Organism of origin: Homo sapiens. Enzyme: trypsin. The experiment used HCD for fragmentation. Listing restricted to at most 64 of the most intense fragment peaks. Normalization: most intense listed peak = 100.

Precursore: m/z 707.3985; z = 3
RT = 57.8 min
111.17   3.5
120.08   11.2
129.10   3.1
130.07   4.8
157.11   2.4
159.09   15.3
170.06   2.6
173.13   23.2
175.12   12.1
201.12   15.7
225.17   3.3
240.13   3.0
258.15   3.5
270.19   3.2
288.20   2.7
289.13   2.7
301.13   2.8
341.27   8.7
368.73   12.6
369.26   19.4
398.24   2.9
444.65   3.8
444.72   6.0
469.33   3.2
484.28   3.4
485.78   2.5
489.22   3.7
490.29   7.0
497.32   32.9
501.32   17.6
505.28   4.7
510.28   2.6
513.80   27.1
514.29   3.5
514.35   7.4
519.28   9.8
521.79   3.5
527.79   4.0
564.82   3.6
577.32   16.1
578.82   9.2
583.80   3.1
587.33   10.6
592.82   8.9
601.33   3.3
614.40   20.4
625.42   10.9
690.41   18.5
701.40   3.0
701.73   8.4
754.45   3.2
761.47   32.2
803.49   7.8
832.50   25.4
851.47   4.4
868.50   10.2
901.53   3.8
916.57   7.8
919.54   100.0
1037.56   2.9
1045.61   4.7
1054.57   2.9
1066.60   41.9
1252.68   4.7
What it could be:
#1 RIVQKENWFSAFLNVLR (very high)
Mods: none | Chemical formula: C99H154N28O24 | Calculated monoisotopic mass: 2119.1691 Da | Intensity explained: 68% | Source protein: Interferon-induced helicase C domain-containing protein 1 (IFIH1, Q9BYX4) | Position in protein: 170-186 | Species: Homo sapiens | Order not fixed by the main ion series: R1-I2, N14-V15
Peak assignments: 175.12 [y1], 288.20 [y2], 501.32 [y4], 614.40 [y5], 761.47 [y6], 832.50 [y7], 919.54 [y8], 1066.60 [y9], 1252.68 [y10], 270.19 [b2], 369.26 [b3], 497.32 [b4], 625.42 [b5], 754.45 [b6], 868.50 [b7], 1054.57 [b8], 527.79 [b8(2+)], 601.33 [b9(2+)], 157.11 [y1-H2O], 484.28 [y4-NH3], 901.53 [y8-H2O], 368.73 [b6-H2O(2+)], 851.47 [b7-NH3], 1037.56 [b8-NH3], 519.28 [b8-NH3(2+)], 592.82 [b9-NH3(2+)], 341.27 [a3], 469.33 [a4], 701.40 [precursor-H2O(3+)], 701.73 [precursor-NH3(3+)], 240.13 [internal KE-H2O], 258.15 [internal KE], 301.13 [internal NW], 120.08 [F immonium], 159.09 [W immonium]